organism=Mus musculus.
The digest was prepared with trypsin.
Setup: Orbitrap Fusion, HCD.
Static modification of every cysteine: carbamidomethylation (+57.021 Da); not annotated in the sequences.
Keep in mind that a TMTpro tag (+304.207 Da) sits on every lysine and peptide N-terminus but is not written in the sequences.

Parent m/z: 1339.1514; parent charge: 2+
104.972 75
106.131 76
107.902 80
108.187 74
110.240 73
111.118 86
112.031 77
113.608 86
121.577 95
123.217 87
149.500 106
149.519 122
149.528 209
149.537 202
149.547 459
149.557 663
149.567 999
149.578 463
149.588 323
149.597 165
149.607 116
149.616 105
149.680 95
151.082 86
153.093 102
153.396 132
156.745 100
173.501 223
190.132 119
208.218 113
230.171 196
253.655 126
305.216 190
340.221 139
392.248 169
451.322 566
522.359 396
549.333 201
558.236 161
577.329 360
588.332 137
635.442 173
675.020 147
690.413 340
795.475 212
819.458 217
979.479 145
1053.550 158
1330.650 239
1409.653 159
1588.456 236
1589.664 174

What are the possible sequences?
1. SGGAIECETAENTEECIAK	99%

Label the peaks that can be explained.
451.322 (y1), 522.359 (y2), 577.329 (b4), 690.413 (b5), 1330.650 (prec-NH3++), 819.458 (b6), 795.475 (y4), 549.333 (a4), 305.216 (tag ion), 635.442 (y3), 392.248 (b1), 1409.653 (b11), 1053.550 (y6), 979.479 (b7)

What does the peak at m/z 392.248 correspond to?
At m/z 392.248 the ion is b1, which denotes the first residue (S), charge 1+.

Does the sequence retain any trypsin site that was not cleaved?
None.

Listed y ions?
y1, y2, y3, y4 and y6.